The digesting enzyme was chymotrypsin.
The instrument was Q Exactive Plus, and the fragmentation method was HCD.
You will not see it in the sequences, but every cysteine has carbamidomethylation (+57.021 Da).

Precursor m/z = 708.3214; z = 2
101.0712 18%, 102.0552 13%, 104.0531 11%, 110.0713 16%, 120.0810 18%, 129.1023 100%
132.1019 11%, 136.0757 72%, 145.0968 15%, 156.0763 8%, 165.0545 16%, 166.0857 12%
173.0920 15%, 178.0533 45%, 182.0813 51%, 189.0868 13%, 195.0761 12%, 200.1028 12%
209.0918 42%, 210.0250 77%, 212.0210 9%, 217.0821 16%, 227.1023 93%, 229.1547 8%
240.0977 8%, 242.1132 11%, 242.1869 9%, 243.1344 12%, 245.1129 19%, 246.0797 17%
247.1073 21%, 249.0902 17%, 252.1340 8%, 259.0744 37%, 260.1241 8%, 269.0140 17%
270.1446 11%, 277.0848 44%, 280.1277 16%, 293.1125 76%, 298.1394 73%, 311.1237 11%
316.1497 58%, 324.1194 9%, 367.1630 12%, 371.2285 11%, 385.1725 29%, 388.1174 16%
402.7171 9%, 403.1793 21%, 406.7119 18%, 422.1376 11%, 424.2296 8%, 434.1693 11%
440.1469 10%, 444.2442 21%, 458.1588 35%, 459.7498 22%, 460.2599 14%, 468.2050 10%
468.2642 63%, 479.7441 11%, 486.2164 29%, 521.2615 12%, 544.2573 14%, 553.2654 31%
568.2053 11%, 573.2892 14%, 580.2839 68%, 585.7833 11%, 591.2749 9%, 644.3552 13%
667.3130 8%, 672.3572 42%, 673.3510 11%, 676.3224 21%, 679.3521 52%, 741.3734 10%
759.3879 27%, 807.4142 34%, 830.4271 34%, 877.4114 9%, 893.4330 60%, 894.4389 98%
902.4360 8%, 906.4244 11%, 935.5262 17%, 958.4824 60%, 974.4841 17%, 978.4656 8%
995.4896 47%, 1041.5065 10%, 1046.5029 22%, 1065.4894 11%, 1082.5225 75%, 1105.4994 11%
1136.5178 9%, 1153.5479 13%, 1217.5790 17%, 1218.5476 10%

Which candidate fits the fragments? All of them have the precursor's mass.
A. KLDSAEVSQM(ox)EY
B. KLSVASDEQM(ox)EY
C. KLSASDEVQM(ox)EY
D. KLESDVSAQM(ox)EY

Option D. How many b and y ions match? 10 for A, 9 for B, 9 for C and 12 for D.

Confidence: high, 99%
Interpreted peaks: 293.1125 = y2-18 | 136.0757 = imm(Y) | 958.4824 = b9 | 182.0813 = y1 | 672.3572 = b6 | 458.1588 = y3 | 830.4271 = b8 | 553.2654 = b10(2+) | 759.3879 = b7 | 676.3224 = parent-64(2+) | 101.0712 = imm(Q) | 406.7119 = b8-18(2+) | 544.2573 = b10-18(2+) | 573.2892 = b5 | 102.0552 = imm(E) | 311.1237 = y2 | 434.1693 = internal SAQM(ox) | 479.7441 = b9(2+) | 568.2053 = y4-18 | 104.0531 = imm(M) | 371.2285 = b3 | 741.3734 = b7-18 | 440.1469 = y3-18 | 242.1869 = b2